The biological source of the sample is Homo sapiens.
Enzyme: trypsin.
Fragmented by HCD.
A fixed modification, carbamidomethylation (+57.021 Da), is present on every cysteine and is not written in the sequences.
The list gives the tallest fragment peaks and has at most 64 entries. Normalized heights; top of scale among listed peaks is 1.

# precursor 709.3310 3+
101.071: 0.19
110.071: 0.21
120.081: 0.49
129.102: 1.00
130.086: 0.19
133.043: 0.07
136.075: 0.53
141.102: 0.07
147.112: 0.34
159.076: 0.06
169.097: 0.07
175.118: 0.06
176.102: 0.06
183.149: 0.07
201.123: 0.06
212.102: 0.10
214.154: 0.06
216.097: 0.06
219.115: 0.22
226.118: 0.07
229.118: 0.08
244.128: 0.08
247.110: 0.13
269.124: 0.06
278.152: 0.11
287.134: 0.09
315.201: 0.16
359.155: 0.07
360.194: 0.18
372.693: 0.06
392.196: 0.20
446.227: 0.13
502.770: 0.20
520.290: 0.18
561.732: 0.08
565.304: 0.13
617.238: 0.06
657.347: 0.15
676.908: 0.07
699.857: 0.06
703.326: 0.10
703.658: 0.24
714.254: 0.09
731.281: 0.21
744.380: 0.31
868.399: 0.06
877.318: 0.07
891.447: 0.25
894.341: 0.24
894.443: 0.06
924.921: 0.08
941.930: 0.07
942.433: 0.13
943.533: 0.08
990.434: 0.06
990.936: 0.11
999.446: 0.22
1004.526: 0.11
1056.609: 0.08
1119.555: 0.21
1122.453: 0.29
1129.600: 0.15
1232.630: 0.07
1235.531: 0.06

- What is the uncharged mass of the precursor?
  The m/z less the proton mass (1.00728), all multiplied by 3, is 2124.971 Da.

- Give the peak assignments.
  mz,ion
147.112,y1
278.152,y2
392.196,y3
520.290,y4
657.347,y5
744.380,y6
372.693,y6(2+)
891.447,y7
446.227,y7(2+)
1004.526,y8
502.770,y8(2+)
1119.555,y9
1232.630,y10
941.930,y15(2+)
999.446,y16(2+)
244.128,b2
359.155,b3
617.238,b5
731.281,b6
894.341,b7
1122.453,b9
561.732,b9(2+)
1235.531,b10
924.921,b15(2+)
990.434,b16(2+)
129.102,y1-18
130.086,y1-17
990.936,y16-17(2+)
226.118,b2-18
714.254,b6-17
877.318,b7-17
703.326,prec-18(3+)
703.658,prec-17(3+)
201.123,int. LD-28
229.118,int. LD
110.071,imm. H
120.081,imm. F
136.075,imm. Y
942.433,y15(2+) 13C

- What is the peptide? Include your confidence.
    KDDEENYLDLFSHKNMK, probability 0.99

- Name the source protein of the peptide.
  KH domain-containing, RNA-binding, signal transduction-associated protein 1 (KHDRBS1, Q07666), residues 139 to 155.